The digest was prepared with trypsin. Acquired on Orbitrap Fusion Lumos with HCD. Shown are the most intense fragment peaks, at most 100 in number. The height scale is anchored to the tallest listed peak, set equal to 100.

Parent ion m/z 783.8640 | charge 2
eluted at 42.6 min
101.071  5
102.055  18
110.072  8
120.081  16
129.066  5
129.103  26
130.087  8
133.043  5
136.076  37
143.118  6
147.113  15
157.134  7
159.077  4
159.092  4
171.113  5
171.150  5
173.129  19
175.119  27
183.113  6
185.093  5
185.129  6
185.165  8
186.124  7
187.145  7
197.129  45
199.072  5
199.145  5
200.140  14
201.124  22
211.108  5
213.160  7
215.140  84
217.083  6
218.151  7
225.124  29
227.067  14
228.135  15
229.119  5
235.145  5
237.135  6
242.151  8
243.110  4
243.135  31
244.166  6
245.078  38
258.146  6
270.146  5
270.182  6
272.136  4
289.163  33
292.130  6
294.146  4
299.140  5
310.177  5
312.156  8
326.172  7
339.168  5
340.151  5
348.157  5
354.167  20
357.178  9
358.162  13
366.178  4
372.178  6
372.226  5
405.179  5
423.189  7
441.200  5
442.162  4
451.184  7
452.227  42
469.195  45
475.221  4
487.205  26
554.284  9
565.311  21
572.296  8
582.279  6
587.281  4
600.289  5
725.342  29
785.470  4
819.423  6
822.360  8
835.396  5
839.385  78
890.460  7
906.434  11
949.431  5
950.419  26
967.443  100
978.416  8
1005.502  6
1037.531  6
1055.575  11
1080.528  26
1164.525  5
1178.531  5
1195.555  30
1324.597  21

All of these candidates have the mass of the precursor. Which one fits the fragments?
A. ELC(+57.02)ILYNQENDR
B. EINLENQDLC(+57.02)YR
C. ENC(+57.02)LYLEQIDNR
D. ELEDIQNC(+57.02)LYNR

It is D, ELEDIQNC(+57.02)LYNR. Matched b and y ions per candidate: 4 for A, 4 for B, 2 for C and 14 for D.

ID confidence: secure
Peak labels:
101.071	imm(Q)
102.055	a1
133.043	imm(C(cam))
136.076	imm(Y)
175.119	y1
201.124	internal-DI-CO
215.140	a2
217.083	internal-ED-CO
225.124	b2-H2O
227.067	internal-ED-H2O
229.119	internal-DI
242.151	internal-IQ
243.110	internal-QN
243.135	b2
245.078	internal-ED
272.136	y2-NH3
289.163	y2
340.151	internal-LED-H2O
354.167	b3-H2O
357.178	internal-DIQ
358.162	internal-LED
372.178	b3
452.227	y3
469.195	b4-H2O
487.205	b4
565.311	y4
572.296	a5
582.279	b5-H2O
600.289	b5
725.342	y5
822.360	y6-NH3
839.385	y6
950.419	y7-NH3
967.443	y7
1080.528	y8
1178.531	y9-NH3
1195.555	y9
1324.597	y10